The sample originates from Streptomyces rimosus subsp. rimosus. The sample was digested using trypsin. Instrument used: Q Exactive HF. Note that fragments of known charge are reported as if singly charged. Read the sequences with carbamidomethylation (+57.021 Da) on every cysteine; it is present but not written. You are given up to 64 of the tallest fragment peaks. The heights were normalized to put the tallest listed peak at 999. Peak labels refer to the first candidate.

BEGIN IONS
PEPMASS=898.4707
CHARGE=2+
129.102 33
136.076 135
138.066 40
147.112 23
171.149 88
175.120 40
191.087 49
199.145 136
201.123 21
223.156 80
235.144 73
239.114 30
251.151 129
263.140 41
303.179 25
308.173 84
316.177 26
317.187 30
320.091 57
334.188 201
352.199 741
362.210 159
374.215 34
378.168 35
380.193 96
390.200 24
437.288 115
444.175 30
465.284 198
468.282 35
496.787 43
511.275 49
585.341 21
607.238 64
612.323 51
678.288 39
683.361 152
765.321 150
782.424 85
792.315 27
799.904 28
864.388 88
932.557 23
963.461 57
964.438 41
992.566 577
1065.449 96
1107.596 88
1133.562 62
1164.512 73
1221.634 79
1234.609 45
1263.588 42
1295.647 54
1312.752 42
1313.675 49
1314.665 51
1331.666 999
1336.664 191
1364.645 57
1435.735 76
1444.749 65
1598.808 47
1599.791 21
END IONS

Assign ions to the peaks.
147.112 is y1 | 390.200 is y3 | 678.288 is y5 | 765.321 is y6 | 864.388 is y7 | 963.461 is y8 | 1133.562 is y10 | 1234.609 is y11 | 1331.666 is y12 | 1444.749 is y13 | 352.199 is b3 | 465.284 is b4 | 932.557 is b9 | 129.102 is y1-18 | 334.188 is b3-18 | 437.288 is a4 | 171.149 is int(VV-28) | 199.145 is int(VV) | 223.156 is int(HL-28) | 239.114 is int(TH) | 251.151 is int(HL) | 468.282 is int(PTGIV)

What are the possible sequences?
ITHLPTGIVVSCQNEK (confidence 99%)

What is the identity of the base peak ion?
The identity of the m/z 1331.666 peak is y12: the last 12 residues (PTGIVVSCQNEK), charge 1+.